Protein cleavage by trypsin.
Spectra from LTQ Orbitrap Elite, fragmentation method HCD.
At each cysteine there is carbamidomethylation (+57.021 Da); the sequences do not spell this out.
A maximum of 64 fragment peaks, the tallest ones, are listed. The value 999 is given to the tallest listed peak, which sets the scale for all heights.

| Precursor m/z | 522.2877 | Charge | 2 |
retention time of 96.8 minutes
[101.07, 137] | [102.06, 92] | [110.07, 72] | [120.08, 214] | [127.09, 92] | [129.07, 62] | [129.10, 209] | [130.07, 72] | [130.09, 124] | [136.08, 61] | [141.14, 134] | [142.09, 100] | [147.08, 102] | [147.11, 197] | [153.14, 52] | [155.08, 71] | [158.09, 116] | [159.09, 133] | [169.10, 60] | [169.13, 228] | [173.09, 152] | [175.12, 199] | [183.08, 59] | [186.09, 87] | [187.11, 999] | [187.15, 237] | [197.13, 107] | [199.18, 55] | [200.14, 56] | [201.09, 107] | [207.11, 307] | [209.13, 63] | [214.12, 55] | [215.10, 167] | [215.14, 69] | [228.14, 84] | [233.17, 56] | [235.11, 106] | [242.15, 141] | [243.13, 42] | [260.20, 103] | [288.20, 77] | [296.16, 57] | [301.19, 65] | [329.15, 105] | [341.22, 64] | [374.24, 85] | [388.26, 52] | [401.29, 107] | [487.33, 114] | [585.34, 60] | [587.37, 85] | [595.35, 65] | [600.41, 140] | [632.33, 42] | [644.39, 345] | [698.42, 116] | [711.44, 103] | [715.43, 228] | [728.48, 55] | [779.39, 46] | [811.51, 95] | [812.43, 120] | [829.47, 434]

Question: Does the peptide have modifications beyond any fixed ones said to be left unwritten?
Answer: Negative.

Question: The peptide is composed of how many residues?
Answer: The peptide is 9 residues long.

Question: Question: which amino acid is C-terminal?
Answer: Arginine, symbol R.

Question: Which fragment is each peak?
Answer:
a2: 187.11
y7: 829.47
y5: 644.39
y6: 715.43
y1: 175.12
b2: 215.10
W immonium: 159.09
y1-NH3: 158.09
y3: 401.29
b3: 329.15
y4: 587.37
y2: 288.20

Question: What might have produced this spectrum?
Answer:
- DVNAGWLIR: almost certain
Further peaks fit a co-eluting peptide: EALQILNLK [z=2] - y1 147.11, b2 201.09, y2 260.20, y3 374.24, y4 487.33, y5 600.41, y6 728.48